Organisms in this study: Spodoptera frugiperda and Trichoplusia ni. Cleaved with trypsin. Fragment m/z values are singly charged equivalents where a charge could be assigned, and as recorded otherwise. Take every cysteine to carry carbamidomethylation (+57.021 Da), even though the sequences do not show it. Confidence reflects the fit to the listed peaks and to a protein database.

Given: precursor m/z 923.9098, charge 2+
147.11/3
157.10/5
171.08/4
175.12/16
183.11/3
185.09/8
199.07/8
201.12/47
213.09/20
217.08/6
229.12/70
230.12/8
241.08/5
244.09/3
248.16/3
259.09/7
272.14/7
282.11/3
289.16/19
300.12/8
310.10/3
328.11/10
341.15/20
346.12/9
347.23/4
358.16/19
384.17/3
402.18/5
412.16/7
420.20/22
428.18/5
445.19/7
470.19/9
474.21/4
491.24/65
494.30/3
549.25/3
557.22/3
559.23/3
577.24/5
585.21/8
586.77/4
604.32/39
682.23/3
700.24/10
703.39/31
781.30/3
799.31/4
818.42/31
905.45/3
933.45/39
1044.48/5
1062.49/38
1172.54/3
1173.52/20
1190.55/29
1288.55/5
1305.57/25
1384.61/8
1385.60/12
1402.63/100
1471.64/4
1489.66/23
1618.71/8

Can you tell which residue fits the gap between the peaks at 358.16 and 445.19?
Taking the difference yields 87.03, in agreement with serine (S), residue mass 87.03.

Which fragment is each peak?
1402.63 is y12+, 229.12 is b2+, 491.24 is y4+, 201.12 is a2+, 604.32 is y5+, 933.45 is y8+, 1062.49 is y9+, 703.39 is y6+, 818.42 is y7+, 1190.55 is y10+, 1305.57 is y11+, 1489.66 is y13+, 420.20 is y3+, 213.09 is int. PD, 341.15 is int. PDQ, 1173.52 is y10-NH3+, 289.16 is y2+, 358.16 is b3+, 175.12 is y1+, 1385.60 is y12-NH3+, 328.11 is int. EES-H2O, 700.24 is int. PDQEDD, 470.19 is int. PDQE, 346.12 is int. EES, 185.09 is int. SP, 1618.71 is y14+, 1384.61 is y12-H2O+, 199.07 is int. ES-H2O, 585.21 is int. PDQED, 300.12 is int. SPD, 259.09 is int. EE, 272.14 is y2-NH3+, 445.19 is b4+, 217.08 is int. ES, 157.10 is int. SP-CO, 1044.48 is y9-H2O+, 241.08 is int. EE-H2O, 428.18 is int. SPDQ, 1288.55 is y11-NH3+, 1471.64 is y13-H2O+, 474.21 is y4-NH3+, 586.77 is y10-H2O++, 1172.54 is y10-H2O+, 244.09 is int. DQ, 282.11 is int. SPD-H2O

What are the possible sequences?
- VEESPDQEDDVIAMNR (firm)

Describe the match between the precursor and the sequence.
The error is 0.0 ppm, given a calculated m/z of 923.9098.

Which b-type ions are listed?
b2, b3 and b4.

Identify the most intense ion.
The m/z 1402.63 peak is y12+, meaning the last 12 residues (PDQEDDVIAMNR), charge 1+.